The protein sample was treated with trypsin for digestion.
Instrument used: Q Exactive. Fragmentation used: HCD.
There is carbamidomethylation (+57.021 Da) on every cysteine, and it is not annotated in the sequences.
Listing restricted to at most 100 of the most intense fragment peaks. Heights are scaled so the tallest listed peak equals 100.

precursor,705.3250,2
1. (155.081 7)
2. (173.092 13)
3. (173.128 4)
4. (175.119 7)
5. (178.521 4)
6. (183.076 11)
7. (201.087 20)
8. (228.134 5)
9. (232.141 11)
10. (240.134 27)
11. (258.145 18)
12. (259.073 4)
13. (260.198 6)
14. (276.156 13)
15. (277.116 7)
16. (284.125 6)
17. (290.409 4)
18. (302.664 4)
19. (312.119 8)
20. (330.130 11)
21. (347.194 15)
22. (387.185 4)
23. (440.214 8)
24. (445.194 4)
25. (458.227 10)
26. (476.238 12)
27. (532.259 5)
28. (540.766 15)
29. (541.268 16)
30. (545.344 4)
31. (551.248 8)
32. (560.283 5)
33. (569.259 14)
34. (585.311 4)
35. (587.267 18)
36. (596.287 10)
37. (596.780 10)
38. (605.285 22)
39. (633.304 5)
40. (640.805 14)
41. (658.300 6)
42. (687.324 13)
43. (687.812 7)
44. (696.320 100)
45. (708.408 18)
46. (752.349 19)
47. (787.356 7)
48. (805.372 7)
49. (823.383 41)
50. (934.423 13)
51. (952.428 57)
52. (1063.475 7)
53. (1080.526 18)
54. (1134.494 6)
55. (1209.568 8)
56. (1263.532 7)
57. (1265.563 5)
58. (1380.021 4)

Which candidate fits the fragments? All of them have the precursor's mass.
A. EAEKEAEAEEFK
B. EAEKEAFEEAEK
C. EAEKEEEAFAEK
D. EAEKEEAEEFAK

Pick B, EAEKEAFEEAEK. b and y ion matches: 15 for A, 21 for B, 16 for C and 13 for D.

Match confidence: 99%
Peak annotations: 173.092: a2+, 183.076: b2-H2O+, 201.087: b2+, 258.145: y2-H2O+, 276.156: y2+, 312.119: b3-H2O+, 330.130: b3+, 347.194: y3+, 387.185: internal-EKE, 440.214: b4-H2O+, 458.227: b4+, 476.238: y4+, 532.259: y9-NH3++, 540.766: y9++, 541.268: y9++ isotope, 569.259: b5-H2O+, 587.267: b5+, 596.287: y10-H2O++, 596.780: y10-NH3++, 605.285: y5+, 640.805: y11++, 658.300: b6+, 696.320: parent-H2O++, 752.349: y6+, 787.356: b7-H2O+, 805.372: b7+, 823.383: y7+, 934.423: b8+, 952.428: y8+, 1063.475: b9+, 1080.526: y9+, 1134.494: b10+, 1209.568: y10+, 1263.532: b11+